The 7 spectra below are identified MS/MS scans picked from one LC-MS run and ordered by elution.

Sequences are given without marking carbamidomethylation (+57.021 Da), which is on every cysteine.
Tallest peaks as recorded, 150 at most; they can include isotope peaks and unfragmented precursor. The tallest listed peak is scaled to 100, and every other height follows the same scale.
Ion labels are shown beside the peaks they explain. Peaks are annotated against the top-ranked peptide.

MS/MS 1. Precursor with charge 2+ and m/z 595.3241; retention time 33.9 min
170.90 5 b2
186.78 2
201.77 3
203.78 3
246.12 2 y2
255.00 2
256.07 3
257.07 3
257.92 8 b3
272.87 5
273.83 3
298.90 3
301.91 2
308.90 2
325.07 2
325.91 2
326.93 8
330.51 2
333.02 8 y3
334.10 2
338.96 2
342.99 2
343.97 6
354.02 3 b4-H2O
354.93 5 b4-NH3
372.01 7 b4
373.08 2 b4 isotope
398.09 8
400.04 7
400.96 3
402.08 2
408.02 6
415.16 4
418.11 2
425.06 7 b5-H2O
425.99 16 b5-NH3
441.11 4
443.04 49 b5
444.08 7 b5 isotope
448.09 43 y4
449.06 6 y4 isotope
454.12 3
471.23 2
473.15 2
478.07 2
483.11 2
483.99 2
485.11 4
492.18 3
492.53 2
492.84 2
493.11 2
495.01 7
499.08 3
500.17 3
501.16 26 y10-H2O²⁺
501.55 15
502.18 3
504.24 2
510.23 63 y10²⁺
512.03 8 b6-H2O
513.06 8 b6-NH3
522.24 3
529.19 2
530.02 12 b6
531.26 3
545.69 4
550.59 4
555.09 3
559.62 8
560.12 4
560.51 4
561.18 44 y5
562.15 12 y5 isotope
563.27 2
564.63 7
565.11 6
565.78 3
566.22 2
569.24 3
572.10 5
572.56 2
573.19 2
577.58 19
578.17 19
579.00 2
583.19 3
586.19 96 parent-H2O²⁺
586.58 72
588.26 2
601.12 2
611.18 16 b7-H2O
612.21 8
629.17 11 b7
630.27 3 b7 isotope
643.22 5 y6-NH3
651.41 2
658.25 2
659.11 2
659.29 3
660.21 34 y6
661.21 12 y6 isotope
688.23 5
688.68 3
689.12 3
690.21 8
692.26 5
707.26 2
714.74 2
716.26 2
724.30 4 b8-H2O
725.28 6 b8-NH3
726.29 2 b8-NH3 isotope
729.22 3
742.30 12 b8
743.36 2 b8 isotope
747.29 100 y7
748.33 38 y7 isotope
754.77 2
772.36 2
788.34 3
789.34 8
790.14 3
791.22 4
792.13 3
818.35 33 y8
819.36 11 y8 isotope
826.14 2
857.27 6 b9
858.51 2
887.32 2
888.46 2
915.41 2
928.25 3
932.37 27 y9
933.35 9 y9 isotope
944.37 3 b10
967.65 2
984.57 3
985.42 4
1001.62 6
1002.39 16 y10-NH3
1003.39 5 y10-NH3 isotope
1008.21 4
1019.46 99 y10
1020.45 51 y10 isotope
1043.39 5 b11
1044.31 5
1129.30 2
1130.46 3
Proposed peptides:
1. AVSNASVIDSVK, 99%
Precursor mass error: -1.2 ppm

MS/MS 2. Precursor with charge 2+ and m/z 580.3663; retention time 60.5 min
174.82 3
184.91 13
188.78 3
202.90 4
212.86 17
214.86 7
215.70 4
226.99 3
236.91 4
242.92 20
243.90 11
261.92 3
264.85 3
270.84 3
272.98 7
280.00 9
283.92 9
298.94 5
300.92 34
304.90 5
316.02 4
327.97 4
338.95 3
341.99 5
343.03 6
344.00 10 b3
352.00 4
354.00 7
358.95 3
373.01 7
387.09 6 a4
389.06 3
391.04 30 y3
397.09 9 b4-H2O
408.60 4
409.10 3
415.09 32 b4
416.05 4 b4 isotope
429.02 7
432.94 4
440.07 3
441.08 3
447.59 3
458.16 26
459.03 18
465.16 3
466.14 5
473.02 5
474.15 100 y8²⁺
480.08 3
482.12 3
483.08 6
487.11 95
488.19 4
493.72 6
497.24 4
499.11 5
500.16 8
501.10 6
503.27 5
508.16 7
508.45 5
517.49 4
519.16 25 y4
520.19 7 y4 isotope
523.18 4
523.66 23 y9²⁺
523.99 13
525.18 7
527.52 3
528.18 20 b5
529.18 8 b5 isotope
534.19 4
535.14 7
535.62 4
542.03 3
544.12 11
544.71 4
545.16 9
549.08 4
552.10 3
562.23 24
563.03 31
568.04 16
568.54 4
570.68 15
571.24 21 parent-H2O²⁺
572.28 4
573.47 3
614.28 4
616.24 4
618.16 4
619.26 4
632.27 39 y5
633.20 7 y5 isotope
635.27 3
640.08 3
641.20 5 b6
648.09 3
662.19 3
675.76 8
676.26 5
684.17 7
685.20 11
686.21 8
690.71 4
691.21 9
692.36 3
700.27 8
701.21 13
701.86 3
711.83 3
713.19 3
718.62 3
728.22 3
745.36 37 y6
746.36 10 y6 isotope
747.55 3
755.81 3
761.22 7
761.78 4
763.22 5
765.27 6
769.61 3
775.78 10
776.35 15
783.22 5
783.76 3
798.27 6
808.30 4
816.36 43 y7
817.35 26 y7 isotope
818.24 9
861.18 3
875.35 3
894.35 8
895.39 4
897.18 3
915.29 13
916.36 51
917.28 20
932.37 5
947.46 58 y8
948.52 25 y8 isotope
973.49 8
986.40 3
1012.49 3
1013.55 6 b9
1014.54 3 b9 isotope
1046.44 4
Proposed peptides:
1. IVMAIIKPFK, 99%
Precursor mass error: -1.6 ppm

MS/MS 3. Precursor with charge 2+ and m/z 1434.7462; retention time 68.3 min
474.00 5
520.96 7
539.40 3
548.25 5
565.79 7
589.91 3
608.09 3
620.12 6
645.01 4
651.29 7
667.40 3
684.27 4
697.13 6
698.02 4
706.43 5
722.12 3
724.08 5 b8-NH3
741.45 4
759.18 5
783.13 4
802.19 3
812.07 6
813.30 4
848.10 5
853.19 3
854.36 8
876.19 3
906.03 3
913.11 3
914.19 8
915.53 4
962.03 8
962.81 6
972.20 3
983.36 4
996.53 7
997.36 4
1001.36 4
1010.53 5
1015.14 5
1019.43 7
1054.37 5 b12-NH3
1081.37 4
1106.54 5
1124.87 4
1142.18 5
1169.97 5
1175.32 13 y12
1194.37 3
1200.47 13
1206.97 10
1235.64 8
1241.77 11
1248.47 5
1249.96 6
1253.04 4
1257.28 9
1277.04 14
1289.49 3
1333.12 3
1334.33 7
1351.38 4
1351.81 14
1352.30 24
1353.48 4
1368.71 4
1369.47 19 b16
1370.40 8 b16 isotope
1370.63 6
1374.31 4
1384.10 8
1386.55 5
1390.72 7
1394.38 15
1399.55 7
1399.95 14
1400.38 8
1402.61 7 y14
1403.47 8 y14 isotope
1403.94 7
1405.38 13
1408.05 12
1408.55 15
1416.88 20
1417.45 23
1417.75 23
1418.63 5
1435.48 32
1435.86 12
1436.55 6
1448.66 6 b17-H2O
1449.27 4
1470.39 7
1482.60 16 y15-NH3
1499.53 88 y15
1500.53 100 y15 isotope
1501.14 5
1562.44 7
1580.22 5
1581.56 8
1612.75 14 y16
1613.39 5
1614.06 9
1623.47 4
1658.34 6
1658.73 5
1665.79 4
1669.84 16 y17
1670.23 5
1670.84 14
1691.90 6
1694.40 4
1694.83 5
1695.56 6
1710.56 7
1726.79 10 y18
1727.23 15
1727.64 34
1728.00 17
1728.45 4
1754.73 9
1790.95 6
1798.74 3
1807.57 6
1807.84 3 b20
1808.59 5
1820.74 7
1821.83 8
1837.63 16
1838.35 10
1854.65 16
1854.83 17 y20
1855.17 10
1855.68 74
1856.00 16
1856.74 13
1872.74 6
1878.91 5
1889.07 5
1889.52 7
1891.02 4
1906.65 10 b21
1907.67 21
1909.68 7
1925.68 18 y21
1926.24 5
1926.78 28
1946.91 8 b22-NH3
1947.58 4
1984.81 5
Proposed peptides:
1. INAASANVTTAGAGGLPNLNVGASQTVSGQK, 90%
Precursor mass error: +1.4 ppm

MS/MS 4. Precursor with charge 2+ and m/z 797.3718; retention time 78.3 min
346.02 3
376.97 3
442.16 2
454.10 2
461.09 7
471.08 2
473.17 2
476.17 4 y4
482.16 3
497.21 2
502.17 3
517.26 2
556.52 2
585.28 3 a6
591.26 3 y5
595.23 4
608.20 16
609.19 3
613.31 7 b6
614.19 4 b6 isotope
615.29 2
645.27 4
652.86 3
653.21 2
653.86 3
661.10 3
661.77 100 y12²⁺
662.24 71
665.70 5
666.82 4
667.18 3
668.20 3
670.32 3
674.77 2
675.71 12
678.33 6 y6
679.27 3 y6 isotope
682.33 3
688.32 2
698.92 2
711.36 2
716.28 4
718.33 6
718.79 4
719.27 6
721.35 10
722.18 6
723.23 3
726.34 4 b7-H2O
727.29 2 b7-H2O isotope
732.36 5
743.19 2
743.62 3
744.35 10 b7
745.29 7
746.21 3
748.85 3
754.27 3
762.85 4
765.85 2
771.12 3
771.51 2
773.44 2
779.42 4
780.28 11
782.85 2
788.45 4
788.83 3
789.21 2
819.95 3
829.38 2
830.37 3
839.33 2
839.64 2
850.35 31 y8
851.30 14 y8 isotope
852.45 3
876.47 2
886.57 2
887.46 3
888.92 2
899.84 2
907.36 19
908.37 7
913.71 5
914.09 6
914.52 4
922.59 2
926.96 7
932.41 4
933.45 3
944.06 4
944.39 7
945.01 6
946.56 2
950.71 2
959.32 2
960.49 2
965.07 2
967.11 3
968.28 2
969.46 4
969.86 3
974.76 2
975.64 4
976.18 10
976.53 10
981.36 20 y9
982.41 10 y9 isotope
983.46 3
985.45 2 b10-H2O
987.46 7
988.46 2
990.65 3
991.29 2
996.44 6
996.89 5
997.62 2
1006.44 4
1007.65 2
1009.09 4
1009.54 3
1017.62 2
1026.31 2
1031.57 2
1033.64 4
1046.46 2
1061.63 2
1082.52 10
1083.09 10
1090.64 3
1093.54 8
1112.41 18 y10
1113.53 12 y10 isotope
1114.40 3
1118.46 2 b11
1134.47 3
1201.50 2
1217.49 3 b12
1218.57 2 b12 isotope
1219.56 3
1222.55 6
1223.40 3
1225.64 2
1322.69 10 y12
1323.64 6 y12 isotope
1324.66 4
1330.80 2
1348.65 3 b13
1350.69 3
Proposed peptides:
1. TGLPIMMGDSDVMAR, 99%
Precursor mass error: -4.4 ppm

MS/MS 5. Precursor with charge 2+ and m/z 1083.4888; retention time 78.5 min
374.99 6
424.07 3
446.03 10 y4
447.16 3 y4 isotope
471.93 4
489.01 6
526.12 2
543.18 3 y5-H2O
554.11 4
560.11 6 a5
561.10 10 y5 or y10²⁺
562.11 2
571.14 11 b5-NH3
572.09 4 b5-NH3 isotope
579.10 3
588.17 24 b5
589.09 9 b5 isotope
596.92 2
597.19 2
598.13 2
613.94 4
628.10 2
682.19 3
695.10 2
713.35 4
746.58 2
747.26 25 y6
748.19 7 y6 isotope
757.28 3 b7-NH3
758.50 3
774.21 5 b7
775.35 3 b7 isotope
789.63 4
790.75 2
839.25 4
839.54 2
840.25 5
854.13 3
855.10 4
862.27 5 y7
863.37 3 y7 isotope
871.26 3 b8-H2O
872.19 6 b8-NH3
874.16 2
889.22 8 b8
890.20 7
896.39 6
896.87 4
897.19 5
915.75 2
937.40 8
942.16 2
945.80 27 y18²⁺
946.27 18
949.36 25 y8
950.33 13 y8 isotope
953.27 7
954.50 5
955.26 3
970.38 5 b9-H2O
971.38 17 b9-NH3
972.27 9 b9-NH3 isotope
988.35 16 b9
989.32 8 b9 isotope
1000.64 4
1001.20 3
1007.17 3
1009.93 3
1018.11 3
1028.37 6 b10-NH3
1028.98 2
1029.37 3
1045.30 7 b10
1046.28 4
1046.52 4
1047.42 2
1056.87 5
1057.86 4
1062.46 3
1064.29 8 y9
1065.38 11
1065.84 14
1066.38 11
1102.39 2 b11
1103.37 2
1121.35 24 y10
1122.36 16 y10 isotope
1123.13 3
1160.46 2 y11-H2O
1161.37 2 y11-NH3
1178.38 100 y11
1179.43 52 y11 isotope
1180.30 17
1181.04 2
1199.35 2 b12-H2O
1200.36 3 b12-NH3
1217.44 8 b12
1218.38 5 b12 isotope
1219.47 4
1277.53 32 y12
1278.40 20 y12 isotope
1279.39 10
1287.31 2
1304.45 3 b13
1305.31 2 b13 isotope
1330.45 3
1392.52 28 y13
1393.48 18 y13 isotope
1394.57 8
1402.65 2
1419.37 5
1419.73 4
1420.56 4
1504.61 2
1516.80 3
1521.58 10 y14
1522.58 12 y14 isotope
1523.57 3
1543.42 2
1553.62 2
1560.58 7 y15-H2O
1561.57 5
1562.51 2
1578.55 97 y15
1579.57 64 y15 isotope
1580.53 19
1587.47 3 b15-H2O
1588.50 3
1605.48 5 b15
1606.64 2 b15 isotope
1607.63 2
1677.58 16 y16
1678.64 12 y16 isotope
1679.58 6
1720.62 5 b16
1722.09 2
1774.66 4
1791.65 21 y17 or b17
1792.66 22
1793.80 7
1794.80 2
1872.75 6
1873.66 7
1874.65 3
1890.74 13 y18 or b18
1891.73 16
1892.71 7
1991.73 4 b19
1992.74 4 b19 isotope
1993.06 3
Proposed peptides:
1. FQVNVGEDVGGDSDWDAVTR, 99%
Precursor mass error: -1.4 ppm

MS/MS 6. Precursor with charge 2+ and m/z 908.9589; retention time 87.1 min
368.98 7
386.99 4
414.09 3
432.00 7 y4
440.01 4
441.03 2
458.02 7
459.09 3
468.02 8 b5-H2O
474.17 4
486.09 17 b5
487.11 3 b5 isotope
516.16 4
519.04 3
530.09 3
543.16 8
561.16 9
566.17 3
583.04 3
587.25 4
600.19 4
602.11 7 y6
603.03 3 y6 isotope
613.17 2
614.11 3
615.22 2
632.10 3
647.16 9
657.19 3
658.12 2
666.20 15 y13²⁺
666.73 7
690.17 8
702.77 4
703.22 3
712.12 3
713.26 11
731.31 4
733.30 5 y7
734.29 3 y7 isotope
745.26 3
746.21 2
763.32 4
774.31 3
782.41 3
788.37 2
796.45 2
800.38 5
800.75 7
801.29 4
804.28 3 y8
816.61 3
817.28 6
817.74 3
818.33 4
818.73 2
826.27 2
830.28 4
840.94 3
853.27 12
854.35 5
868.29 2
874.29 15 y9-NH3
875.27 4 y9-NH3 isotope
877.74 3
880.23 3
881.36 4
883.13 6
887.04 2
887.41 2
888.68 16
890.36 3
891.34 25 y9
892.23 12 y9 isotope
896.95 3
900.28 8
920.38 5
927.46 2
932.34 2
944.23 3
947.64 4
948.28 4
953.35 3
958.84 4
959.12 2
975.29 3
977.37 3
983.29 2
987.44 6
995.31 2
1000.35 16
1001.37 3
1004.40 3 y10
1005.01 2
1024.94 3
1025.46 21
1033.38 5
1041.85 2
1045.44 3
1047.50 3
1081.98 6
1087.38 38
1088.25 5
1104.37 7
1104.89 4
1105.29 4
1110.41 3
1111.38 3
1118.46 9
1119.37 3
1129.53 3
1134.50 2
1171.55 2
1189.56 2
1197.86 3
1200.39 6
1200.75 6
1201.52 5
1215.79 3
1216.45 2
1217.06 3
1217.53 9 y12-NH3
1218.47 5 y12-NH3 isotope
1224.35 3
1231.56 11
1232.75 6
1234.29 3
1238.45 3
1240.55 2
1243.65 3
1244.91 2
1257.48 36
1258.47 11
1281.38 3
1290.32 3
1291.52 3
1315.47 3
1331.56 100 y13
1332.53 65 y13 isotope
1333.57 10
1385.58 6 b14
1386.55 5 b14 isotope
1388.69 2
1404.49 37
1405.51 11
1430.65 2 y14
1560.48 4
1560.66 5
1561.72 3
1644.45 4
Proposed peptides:
1. SELGVPETLSAMGIAADR, 99%
Precursor mass error: -0.2 ppm

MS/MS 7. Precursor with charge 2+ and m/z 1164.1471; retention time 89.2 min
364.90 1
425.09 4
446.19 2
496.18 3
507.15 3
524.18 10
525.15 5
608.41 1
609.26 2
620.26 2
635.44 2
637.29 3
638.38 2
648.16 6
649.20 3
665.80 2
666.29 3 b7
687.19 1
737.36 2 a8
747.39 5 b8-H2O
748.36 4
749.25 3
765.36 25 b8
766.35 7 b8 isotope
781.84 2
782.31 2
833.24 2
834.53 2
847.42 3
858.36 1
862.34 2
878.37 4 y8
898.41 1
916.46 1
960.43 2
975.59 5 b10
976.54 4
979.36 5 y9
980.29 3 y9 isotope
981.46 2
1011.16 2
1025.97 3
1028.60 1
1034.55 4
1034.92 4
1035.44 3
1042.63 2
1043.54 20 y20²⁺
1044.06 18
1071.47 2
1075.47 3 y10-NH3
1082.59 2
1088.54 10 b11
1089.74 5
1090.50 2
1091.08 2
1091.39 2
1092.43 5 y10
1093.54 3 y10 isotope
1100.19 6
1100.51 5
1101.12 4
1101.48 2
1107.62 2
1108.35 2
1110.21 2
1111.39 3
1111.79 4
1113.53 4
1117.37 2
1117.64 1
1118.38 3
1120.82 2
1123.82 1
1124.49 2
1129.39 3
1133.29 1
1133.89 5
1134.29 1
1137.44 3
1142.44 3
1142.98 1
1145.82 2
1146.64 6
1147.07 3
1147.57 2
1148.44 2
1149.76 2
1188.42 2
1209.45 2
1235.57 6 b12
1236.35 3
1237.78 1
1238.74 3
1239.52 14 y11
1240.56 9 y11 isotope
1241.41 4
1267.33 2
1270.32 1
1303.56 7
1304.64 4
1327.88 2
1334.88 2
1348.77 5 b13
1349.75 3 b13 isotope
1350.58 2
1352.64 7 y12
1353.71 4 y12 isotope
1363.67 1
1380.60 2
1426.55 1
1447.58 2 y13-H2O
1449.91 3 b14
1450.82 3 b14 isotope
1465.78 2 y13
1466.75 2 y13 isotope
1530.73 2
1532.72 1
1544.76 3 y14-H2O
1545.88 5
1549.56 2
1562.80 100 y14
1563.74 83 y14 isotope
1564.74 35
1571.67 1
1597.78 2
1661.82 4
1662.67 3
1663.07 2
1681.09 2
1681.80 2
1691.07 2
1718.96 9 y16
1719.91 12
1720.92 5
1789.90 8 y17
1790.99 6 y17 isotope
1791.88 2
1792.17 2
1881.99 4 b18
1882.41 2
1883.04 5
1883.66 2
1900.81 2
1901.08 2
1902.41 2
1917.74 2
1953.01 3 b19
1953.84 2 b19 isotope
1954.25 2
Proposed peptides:
1. KLPAQAGVPIIFLTTESDADLK, 99%
Precursor mass error: +0.5 ppm

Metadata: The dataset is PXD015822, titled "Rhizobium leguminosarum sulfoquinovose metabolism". Taxon: Rhizobium cf. leguminosarum. Recorded for this sample: material: whole cell lysate; treatment: sulfoquinovose. Protease used: trypsin. The measurements used LTQ Orbitrap Elite as the mass spectrometer and CID for fragmentation. Expect fragment mass errors of up to 0.5 m/z.